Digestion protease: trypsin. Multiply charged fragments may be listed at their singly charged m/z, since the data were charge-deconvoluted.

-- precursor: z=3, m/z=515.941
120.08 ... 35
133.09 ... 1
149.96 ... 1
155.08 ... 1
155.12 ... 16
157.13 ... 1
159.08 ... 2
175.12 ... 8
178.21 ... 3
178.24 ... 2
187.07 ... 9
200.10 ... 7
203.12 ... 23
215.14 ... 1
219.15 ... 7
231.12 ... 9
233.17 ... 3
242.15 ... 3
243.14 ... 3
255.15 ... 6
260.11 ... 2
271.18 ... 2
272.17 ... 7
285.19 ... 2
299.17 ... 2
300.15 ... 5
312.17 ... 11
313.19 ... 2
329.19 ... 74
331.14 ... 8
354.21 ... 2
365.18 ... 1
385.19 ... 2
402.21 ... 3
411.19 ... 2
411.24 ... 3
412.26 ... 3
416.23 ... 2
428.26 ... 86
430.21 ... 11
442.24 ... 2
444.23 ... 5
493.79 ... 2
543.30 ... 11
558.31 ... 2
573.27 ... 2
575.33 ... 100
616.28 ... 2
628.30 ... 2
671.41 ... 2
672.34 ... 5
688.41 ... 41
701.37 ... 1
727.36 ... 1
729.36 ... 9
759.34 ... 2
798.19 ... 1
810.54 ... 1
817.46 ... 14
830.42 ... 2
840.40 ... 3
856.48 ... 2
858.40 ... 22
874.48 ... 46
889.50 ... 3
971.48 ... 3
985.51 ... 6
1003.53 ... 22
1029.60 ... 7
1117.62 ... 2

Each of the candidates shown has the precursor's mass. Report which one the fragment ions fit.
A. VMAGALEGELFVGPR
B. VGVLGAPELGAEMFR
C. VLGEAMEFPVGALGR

A; VMAGALEGELFVGPR. b and y ion matches: 16 for A, 1 for B and 1 for C.

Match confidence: firm
What each peak is:
ion	m/z
immonium F	120.08
internal-GP	155.08
internal-EG-CO	159.08
y1	175.12
internal-EG	187.07
internal-AGA	200.10
a2	203.12
internal-LE-CO	215.14
b2	231.12
internal-GAL	242.15
internal-LE	243.14
y2-NH3	255.15
internal-MAG	260.11
y2	272.17
internal-LEG	300.15
y3-NH3	312.17
internal-AGAL	313.19
y3	329.19
internal-MAGA	331.14
y4-NH3	411.24
y4	428.26
b5	430.21
b6	543.30
y5-NH3	558.31
y5	575.33
b7	672.34
y6	688.41
b8	729.36
y7	817.46
b9-H2O	840.40
y8-H2O	856.48
b9	858.40
y8	874.48
b10	971.48
y9-H2O	985.51
y9	1003.53